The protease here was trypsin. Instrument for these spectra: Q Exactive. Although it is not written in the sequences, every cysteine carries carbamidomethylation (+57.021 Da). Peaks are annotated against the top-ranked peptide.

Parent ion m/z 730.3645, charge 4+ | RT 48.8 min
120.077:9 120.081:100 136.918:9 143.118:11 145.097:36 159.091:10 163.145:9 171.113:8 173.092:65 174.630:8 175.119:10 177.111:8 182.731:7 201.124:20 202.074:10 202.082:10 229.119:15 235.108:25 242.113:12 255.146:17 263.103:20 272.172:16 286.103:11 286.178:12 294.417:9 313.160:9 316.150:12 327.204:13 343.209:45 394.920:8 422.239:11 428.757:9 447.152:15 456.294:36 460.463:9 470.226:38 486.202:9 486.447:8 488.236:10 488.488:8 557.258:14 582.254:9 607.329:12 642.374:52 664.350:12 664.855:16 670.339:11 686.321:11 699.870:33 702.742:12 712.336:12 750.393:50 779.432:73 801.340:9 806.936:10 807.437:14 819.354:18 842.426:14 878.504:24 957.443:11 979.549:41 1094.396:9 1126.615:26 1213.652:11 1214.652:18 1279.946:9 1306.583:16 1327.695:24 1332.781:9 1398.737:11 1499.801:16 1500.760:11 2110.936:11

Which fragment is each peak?
175.119 -> y1; 272.172 -> y2; 343.209 -> y3; 456.294 -> y4; 642.374 -> y5; 779.432 -> y6; 878.504 -> y7; 979.549 -> y8; 1126.615 -> y9; 1213.652 -> y10; 607.329 -> y10 2+; 1327.695 -> y11; 664.350 -> y11 2+; 1398.737 -> y12; 699.870 -> y12 2+; 750.393 -> y13 2+; 806.936 -> y14 2+; 173.092 -> b2; 286.178 -> b3; 488.236 -> b5; 842.426 -> b9; 1306.583 -> b13; 255.146 -> y2-NH3; 470.226 -> b5-H2O; 145.097 -> a2; 143.118 -> int(GI-CO); 171.113 -> int(GI); 201.124 -> int(TV); 202.082 -> int(NS); 229.119 -> int(LD); 235.108 -> int(FS); 242.113 -> int(PSG); 263.103 -> int(DF); 316.150 -> int(LDS); 120.081 -> imm F; 159.091 -> imm W; 664.855 -> y11 2+ 13C; 807.437 -> y14 2+ 13C

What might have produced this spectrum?
TALDSPSGIDFSDITANSFTVHWIAPR (confidence 99%)

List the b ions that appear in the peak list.
b2, b3, b5, b9 and b13.

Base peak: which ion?
m/z 120.081, ion imm F, the immonium ion of phenylalanine.